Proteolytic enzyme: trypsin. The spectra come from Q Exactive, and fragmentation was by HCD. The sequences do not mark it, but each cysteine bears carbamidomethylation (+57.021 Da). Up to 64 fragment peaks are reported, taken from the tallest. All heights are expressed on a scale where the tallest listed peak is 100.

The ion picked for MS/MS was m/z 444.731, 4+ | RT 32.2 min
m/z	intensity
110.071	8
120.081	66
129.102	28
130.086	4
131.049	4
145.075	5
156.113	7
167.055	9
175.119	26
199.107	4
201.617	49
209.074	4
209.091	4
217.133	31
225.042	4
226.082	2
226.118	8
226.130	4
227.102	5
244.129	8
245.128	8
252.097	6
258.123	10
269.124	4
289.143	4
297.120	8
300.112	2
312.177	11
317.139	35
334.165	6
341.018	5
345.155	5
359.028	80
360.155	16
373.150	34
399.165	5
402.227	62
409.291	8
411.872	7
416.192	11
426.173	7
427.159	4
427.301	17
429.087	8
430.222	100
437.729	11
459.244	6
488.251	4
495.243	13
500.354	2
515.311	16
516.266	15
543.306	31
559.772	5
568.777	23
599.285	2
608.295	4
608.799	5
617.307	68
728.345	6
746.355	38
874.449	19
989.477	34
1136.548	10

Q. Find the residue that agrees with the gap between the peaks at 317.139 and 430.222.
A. Between the peaks lies a gap of 113.083, matching leucine or isoleucine (L/I), for which the residue mass is 113.084.

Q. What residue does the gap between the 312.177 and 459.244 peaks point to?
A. A gap of 147.067 fits phenylalanine (F), residue mass 147.068.

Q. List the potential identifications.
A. RCILPFDKETGFHR, secure

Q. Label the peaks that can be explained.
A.
110.071 → immonium H
120.081 → immonium F
175.119 → y1
217.133 → int. PF-CO
244.129 → int. DK
245.128 → int. PF
289.143 → a2
300.112 → b2-NH3
312.177 → y2
317.139 → b2
360.155 → int. PFD
402.227 → a3
411.872 → y10³⁺
430.222 → b3
437.729 → y7²⁺
459.244 → y3
488.251 → int. PFDK
495.243 → y8²⁺
515.311 → a4
516.266 → y4
543.306 → b4
559.772 → y9-H2O²⁺
568.777 → y9²⁺
608.295 → y10-H2O²⁺
608.799 → y10-H2O²⁺ M+1
728.345 → y6-H2O
746.355 → y6
874.449 → y7
989.477 → y8
1136.548 → y9

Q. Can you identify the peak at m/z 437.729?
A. At m/z 437.729 the ion is y7²⁺, which denotes the last 7 residues (KETGFHR), charge 2+.

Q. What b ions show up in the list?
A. b2, b3 and b4.